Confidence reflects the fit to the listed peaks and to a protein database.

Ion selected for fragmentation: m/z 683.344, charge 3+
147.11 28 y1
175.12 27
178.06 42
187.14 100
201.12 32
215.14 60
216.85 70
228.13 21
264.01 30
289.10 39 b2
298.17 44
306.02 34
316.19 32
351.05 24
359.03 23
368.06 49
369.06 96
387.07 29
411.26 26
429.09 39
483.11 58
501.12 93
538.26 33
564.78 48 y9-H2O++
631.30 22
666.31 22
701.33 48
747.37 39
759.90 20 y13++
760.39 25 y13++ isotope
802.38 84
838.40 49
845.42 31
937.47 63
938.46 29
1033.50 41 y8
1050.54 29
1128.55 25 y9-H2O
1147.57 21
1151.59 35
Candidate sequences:
- C[Carbamidomethyl]QQLSATILTDHQYLEK | 0.90
PTMs: carbamidomethylation on C1; Molecular formula: C88H142N24O30S; Calculated monoisotopic mass: 2047.0044 Da; Matched intensity: 14%; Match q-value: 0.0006; Measured neutral mass: 2047.010 Da; Residues the ladder does not order: C1-Q2, Q3-L4, S5-L9, T10-E16

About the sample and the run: The origin of the sample is Bos taurus. Sample conditions: material: testes parenchyma. The peptides result from digestion with trypsin. Fragmentation: HCD; instrument: Q Exactive.